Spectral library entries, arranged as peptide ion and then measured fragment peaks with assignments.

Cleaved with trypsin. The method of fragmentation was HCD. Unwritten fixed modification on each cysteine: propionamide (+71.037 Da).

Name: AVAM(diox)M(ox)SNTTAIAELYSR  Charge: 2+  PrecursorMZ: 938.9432
129.102 <5.6> / 143.118 <37.2> a2 / 171.113 <32.0> b2 / 175.119 <22.3> y1 / 207.080 <9.1> internal AM(diox)-CO / 214.417 <13.7> / 219.080 <6.6> / 230.048 <10.9> / 235.074 <46.7> internal AM(diox) / 242.149 <30.2> b3 /
247.074 <5.5> / 262.150 <49.4> y2 / 290.117 <8.8> / 301.263 <5.2> / 311.072 <19.4> internal M(diox)M(ox) / 318.111 <6.0> / 334.143 <7.9> internal VAM(diox) / 349.117 <5.8> internal M(ox)SN / 362.138 <8.5> / 377.184 <5.8> a4 /
382.108 <23.6> internal AM(diox)M(ox) / 398.104 <7.7> internal M(diox)M(ox)S / 405.180 <22.4> b4 / 425.213 <72.1> y3 / 453.145 <6.4> / 469.141 <10.5> internal AM(diox)M(ox)S / 488.218 <7.1> b5-CH4SO / 514.274 <6.2> / 538.298 <66.9> y4 / 552.213 <8.3> b5 /
583.185 <7.8> / 649.332 <5.2> y5-H2O / 666.222 <5.3> / 667.339 <60.0> y5 / 684.231 <6.4> / 738.377 <100.0> y6 / 821.275 <6.6> / 836.324 <6.0> b8-H2O / 851.285 <5.6> / 851.460 <77.7> y7 /
922.499 <78.8> y8 / 1008.407 <6.3> b10-H2O / 1023.549 <82.1> y9 / 1026.422 <5.5> b10 / 1106.572 <8.2> / 1124.594 <72.4> y10 / 1221.607 <11.6> y11-NH3 / 1238.634 <43.9> y11 / 1290.623 <5.8> / 1307.657 <10.6> y12-H2O /
1308.650 <16.4> y12-NH3 / 1309.628 <6.6> / 1325.666 <73.5> y12 / 1408.710 <20.1> y13-CH4SO / 1455.680 <5.5> y13-NH3 / 1456.651 <5.4> / 1472.716 <20.9> y13 / 1473.692 <8.0> / 1571.721 <9.1> / 1572.747 <5.4> /
1635.737 <9.4> y14 / 1642.755 <10.1> / 1643.788 <6.8> / 1706.759 <11.5> y15
Estimated confidence: 90%

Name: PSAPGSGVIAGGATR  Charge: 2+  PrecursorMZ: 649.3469
101.071 <6.4> / 110.071 <5.6> / 115.087 <5.6> / 120.081 <17.3> / 122.081 <12.3> / 129.102 <28.4> / 130.086 <8.0> / 136.075 <25.9> / 139.086 <3.7> / 141.102 <7.0> internal AP-CO /
147.113 <16.2> / 155.081 <9.7> internal PG / 157.097 <14.4> a2 / 157.133 <4.6> internal IA-CO / 158.092 <4.6> y1-NH3 / 159.076 <4.1> internal SA / 167.081 <47.5> b2-H2O / 169.097 <9.9> internal AP / 175.119 <21.6> y1 / 181.097 <6.2> /
185.092 <27.0> b2 / 185.128 <6.1> internal IA / 207.112 <3.6> / 210.124 <6.3> / 213.087 <3.6> / 216.717 <3.6> / 216.737 <3.7> / 226.118 <5.9> internal APG / 228.133 <3.6> a3 / 238.118 <57.1> b3-H2O /
242.112 <5.7> internal PGS / 244.129 <3.5> internal SGV / 256.128 <26.0> b3 / 260.197 <3.4> / 272.171 <7.4> / 292.129 <3.9> / 299.134 <5.7> internal PGSG / 350.131 <5.4> / 370.208 <5.8> / 398.201 <14.8> internal PGSGV /
461.244 <17.5> y5 / 511.284 <6.3> internal PGSGVI / 512.779 <5.5> y12-H2O²⁺ / 521.784 <46.8> y12²⁺ / 532.283 <27.3> y6 / 557.304 <13.0> y13²⁺ / 582.318 <4.2> / 585.365 <9.9> / 617.307 <8.6> / 620.318 <4.3> /
645.369 <34.0> y7 / 744.432 <7.1> y8 / 786.440 <3.7> / 801.459 <19.1> y9 / 850.424 <6.1> / 871.475 <4.4> / 888.487 <12.5> y10 / 926.507 <4.4> / 945.511 <23.6> y11 / 1024.544 <3.5> y12-H2O /
1027.542 <7.0> / 1042.562 <100.0> y12 / 1113.590 <12.3> y13 / 1200.630 <12.8> y14
Estimated confidence: 99%

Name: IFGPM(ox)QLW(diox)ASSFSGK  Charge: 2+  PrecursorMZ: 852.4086
120.081 <100.0> immonium F / 122.081 <34.2> / 129.102 <78.9> y1-H2O / 130.086 <21.0> y1-NH3 / 136.076 <54.5> / 141.102 <15.5> / 147.112 <40.3> y1 / 155.081 <20.3> / 159.092 <13.2> immonium W / 169.097 <21.5> /
169.133 <19.5> / 173.128 <23.0> / 175.119 <54.7> / 181.096 <15.2> / 183.112 <15.4> / 183.149 <22.6> / 185.092 <14.4> / 185.165 <28.7> / 187.144 <28.1> / 197.128 <12.7> /
200.139 <13.3> / 201.123 <27.3> / 204.134 <27.8> y2 / 211.143 <13.0> / 213.159 <18.4> / 214.632 <17.6> / 215.138 <19.3> / 228.134 <14.0> / 232.140 <21.1> / 233.164 <38.8> a2 /
245.095 <17.4> / 261.124 <17.5> / 261.158 <20.0> b2 / 291.166 <40.8> y3 / 312.119 <13.0> / 383.153 <28.7> / 430.171 <15.0> / 438.236 <13.1> y4 / 454.193 <17.9> / 487.260 <15.3> /
535.293 <13.6> / 535.788 <16.0> / 612.293 <21.4> y6 / 661.818 <17.7> y12-CH4SO²⁺ / 683.335 <34.3> y7 / 690.333 <17.5> b6 / 693.817 <44.1> y12²⁺ / 722.331 <19.1> y13²⁺ / 722.831 <22.2> y13²⁺+i / 884.377 <15.0> y8-NH3 /
901.406 <54.2> y8 / 1014.490 <36.4> y9 / 1119.590 <18.4> / 1120.609 <27.1> / 1121.597 <23.2> / 1125.524 <20.2> y10-NH3 / 1142.552 <30.4> y10 / 1143.539 <13.7> / 1175.641 <13.7> / 1239.660 <13.3> /
1330.647 <12.8> / 1356.741 <15.8> / 1379.654 <15.5> y13-CH4SO / 1443.664 <15.9> y13
Estimated confidence: 85%
Alternative assignments: IFGP(ox)MQLW(diox)ASSFSGK 5%

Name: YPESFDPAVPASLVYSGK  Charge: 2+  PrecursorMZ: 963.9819
136.075 <30.1> immonium Y / 141.102 <6.6> internal PA-CO / 147.113 <12.4> y1 / 155.081 <6.8> / 159.091 <21.5> / 169.097 <10.3> internal PA / 171.112 <6.1> internal AV / 175.119 <25.7> / 185.129 <6.3> / 199.108 <7.0> internal PE-CO /
199.180 <11.2> / 201.123 <15.2> internal SL / 204.134 <13.5> y2 / 212.104 <6.0> / 213.086 <6.1> internal DP / 215.139 <7.7> / 227.102 <19.7> internal PE / 229.118 <8.0> / 233.129 <14.6> a2 / 238.117 <9.0> /
244.093 <7.5> / 249.126 <10.0> / 261.124 <24.8> b2 / 268.164 <6.5> internal PAV / 277.120 <9.3> / 291.166 <17.5> y3 / 296.124 <6.2> internal PES-H2O / 314.136 <12.8> internal PES / 369.211 <6.9> internal PASL / 390.165 <16.5> b3 /
443.193 <7.8> / 454.229 <28.4> y4 / 459.184 <6.5> b4-H2O / 468.281 <11.9> internal PASLV / 477.196 <8.3> b4 / 535.298 <7.9> / 553.294 <11.5> y5 / 576.227 <32.0> internal PESFD / 596.264 <6.8> / 606.257 <6.0> b5-H2O /
733.348 <7.8> / 735.417 <22.2> / 739.289 <46.8> b6 / 843.391 <12.0> / 850.432 <7.4> / 899.510 <6.4> / 921.503 <100.0> y9 / 932.466 <6.7> / 955.467 <7.0> precursor-NH3²⁺ / 1006.458 <25.3> b9 /
1020.572 <6.0> y10 / 1122.540 <9.6> / 1143.541 <5.8> / 1188.661 <79.0> y12 / 1221.590 <5.9> / 1262.625 <6.5> / 1303.691 <17.1> y13 / 1304.676 <11.5> / 1401.687 <8.9> / 1450.739 <6.4> y14 /
1454.705 <6.8> / 1465.673 <13.2> / 1492.830 <7.6> / 1537.766 <10.4>
Estimated confidence: 99%